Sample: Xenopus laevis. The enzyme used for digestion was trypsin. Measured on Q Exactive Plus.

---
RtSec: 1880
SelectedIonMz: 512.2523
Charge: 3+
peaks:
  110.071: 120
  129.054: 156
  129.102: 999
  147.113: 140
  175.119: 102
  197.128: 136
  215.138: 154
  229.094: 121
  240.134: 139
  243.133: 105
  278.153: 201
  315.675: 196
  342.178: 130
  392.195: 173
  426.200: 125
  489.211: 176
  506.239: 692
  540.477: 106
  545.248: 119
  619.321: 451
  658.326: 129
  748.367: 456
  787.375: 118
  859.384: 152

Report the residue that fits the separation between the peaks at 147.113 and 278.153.
With a residue mass of 131.040, methionine (M) matches the gap of 131.040.

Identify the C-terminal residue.
Lysine [K].

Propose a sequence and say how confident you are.
  LEKDTAEEINNMK - very strong, 99%

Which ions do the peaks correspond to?
129.102,y1-H2O+
506.239,y4+
748.367,y6+
619.321,y5+
278.153,y2+
489.211,y4-NH3+
392.195,y3+
215.138,a2+
147.113,y1+
342.178,internal-INN
229.094,internal-NN
787.375,b7+
243.133,b2+

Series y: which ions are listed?
y1, y2, y3, y4, y5 and y6.